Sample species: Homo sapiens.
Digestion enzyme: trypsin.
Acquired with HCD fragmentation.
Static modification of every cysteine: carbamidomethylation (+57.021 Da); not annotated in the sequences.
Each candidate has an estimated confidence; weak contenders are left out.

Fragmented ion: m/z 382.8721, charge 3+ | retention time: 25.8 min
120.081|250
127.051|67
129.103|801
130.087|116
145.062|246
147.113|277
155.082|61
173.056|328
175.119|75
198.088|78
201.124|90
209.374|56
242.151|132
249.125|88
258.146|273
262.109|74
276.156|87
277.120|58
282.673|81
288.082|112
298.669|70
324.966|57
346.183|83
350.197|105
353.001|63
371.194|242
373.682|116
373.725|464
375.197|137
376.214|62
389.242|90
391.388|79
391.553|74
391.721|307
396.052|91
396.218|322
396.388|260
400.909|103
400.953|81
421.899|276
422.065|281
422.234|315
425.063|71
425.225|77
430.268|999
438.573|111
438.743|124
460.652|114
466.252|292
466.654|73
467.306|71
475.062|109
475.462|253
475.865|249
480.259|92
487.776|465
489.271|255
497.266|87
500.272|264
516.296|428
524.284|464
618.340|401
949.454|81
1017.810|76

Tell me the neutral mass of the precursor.
1145.594 Da. Working: subtract the proton mass 1.00728 from the m/z, then multiply by 3.

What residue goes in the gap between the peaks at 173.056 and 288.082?
Between the peaks lies a gap of 115.026, matching aspartate (D), for which the residue mass is 115.027.

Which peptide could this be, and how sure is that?
DGDLKTQIEK
Assignment confidence: 99%

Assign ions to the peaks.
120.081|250 [?]
127.051|67 [?]
129.103|801 [y1-H2O]
130.087|116 [y1-NH3]
145.062|246 [a2]
147.113|277 [y1]
155.082|61 [?]
173.056|328 [b2]
175.119|75 [?]
198.088|78 [?]
201.124|90 [?]
209.374|56 [?]
242.151|132 [?]
249.125|88 [?]
258.146|273 [y2-H2O]
262.109|74 [?]
276.156|87 [y2]
277.120|58 [?]
282.673|81 [?]
288.082|112 [b3]
298.669|70 [?]
324.966|57 [?]
346.183|83 [?]
350.197|105 [?]
353.001|63 [?]
371.194|242 [int(QIE)]
373.682|116 [?]
373.725|464 [y6^2]
375.197|137 [?]
376.214|62 [?]
389.242|90 [y3]
391.388|79 [?]
391.553|74 [?]
391.721|307 [?]
396.052|91 [?]
396.218|322 [?]
396.388|260 [?]
400.909|103 [?]
400.953|81 [?]
421.899|276 [?]
422.065|281 [?]
422.234|315 [?]
425.063|71 [?]
425.225|77 [?]
430.268|999 [y7^2]
438.573|111 [?]
438.743|124 [?]
460.652|114 [?]
466.252|292 [?]
466.654|73 [?]
467.306|71 [?]
475.062|109 [?]
475.462|253 [?]
475.865|249 [?]
480.259|92 [?]
487.776|465 [y8^2]
489.271|255 [?]
497.266|87 [?]
500.272|264 [y4-NH3]
516.296|428 [y9^2]
524.284|464 [?]
618.340|401 [y5]
949.454|81 [?]
1017.810|76 [?]

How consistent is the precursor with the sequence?
Referenced to the computed m/z of 382.8715, the error is +1.4 ppm.

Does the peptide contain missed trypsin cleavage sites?
The enzyme failed to cut after K5, giving a count of 1.

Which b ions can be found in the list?
b2 and b3.